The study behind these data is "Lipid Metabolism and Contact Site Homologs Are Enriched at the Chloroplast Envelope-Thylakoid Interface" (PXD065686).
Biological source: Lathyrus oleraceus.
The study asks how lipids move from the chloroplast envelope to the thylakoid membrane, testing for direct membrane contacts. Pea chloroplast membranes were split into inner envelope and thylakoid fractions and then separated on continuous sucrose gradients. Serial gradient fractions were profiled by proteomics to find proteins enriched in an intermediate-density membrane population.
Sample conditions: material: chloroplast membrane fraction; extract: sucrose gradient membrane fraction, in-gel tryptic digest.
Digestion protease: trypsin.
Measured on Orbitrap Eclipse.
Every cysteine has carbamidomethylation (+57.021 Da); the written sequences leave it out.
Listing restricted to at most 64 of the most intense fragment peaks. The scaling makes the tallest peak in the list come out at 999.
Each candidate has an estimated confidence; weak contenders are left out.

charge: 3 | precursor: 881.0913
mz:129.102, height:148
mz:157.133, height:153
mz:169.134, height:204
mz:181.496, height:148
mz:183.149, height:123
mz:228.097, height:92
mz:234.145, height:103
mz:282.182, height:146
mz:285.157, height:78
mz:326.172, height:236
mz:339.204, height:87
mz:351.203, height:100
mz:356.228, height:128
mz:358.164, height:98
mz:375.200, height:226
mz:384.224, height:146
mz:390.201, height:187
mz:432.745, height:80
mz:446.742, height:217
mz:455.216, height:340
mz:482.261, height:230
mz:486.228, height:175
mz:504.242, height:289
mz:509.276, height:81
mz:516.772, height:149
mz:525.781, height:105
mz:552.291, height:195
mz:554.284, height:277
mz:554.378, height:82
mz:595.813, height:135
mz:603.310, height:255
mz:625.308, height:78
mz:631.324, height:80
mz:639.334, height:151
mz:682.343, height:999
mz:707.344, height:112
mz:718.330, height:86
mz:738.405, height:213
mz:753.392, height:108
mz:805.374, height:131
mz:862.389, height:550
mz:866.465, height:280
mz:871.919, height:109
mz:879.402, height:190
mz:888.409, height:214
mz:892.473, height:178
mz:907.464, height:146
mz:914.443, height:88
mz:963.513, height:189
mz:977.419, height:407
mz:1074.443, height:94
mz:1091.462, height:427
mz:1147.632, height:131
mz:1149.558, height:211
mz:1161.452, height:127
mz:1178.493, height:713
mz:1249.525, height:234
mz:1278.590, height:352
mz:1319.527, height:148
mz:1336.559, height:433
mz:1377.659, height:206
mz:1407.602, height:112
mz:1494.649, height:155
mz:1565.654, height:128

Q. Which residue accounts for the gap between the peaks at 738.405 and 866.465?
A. The residue matching the gap of 128.060 is glutamine (Q), residue mass 128.059.

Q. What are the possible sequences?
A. ALPVEEVQPLASASASNDGSDVENNK
P(correct): 0.99
Competing matches: none

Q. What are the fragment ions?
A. 129.10 [y1-H2O], 157.13 [a2], 282.18 [b3], 326.17 [internal PVE], 339.20 [internal QPL], 375.20 [y3], 455.22 [internal PVEE], 486.23 [y4-H2O], 504.24 [y4], 554.28 [internal PVEEV], 603.31 [y5], 639.33 [b6], 682.34 [internal PVEEVQ], 718.33 [y6], 738.41 [b7], 805.37 [y7], 862.39 [y8], 866.47 [b8], 879.40 [y18-H2O(2+)], 888.41 [y18(2+)], 963.51 [b9], 977.42 [y9], 1074.44 [y10-NH3], 1091.46 [y10], 1147.63 [b11], 1161.45 [y11-NH3], 1178.49 [y11], 1249.53 [y12], 1319.53 [y13-NH3], 1336.56 [y13], 1407.60 [y14], 1494.65 [y15], 1565.65 [y16]

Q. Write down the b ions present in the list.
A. b3, b6, b7, b8, b9 and b11.

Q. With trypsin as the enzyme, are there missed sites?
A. There are none.